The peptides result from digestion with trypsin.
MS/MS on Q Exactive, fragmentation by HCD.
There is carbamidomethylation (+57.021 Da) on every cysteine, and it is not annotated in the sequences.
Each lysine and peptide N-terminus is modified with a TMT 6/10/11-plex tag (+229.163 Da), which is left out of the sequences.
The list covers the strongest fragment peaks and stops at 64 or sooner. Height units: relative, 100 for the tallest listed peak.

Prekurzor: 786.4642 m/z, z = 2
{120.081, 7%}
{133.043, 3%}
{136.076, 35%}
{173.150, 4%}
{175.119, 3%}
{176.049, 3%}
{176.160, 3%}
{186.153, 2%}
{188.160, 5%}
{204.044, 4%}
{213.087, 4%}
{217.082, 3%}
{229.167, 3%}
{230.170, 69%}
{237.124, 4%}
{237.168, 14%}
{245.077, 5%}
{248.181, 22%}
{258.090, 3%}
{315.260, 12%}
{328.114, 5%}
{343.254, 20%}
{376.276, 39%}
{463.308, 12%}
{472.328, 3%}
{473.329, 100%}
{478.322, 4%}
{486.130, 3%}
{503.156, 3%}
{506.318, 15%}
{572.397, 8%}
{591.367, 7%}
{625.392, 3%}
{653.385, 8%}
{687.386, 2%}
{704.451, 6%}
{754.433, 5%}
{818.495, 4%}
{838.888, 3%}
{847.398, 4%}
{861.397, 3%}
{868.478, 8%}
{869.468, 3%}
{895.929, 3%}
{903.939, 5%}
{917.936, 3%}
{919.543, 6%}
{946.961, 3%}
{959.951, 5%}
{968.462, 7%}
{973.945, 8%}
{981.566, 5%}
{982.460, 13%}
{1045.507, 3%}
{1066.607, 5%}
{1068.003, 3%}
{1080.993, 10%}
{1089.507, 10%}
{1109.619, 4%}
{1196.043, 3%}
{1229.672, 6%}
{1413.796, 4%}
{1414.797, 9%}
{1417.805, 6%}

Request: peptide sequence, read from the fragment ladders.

Precursor at m/z 786.4642 and 2+, hence neutral mass 1570.914 Da.

y series | from C-terminus | start H2O + H+ (19.018):
y1 376.276: +357.258 = K(+229.16)
y2 463.308: +87.032 = S
y3 591.367: +128.059 = Q
y4 704.451: +113.084 = L/I
y5 818.495: +114.044 = N
y6 919.543: +101.048 = T
y7 1066.607: +147.064 = F
y8 1229.672: +163.065 = Y
The gap from the last y ion to the whole peptide (MH+) is 342.25, which corresponds to L/I with the terminal +229.16

With a proton (1.007) as the starting point, the b ladder from the N-terminus reads:
b1 343.254: +342.247 = L/I with the terminal +229.16
b2 506.318: +163.064 = Y
b3 653.385: +147.067 = F
b4 754.433: +101.048 = T
b5 868.478: +114.045 = N
b6 981.566: +113.088 = L/I
b7 1109.619: +128.053 = Q
Last b ion to MH+ minus water: 444.29 = a gap (could be K(+229.16) + S, in either order)

It matches LYFTNLQSK, which is 1570.912 Da by calculation. The ladders do not distinguish L from I.

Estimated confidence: almost certain, 99%
Identified fragments:
- 376.276: y1
- 463.308: y2
- 591.367: y3
- 704.451: y4
- 818.495: y5
- 919.543: y6
- 1066.607: y7
- 1229.672: y8
- 343.254: b1
- 506.318: b2
- 653.385: b3
- 754.433: b4
- 868.478: b5
- 981.566: b6
- 1109.619: b7
- 315.260: a1
- 478.322: a2
- 625.392: a3
- 120.081: imm(F)
- 136.076: imm(Y)
- 230.170: tag ion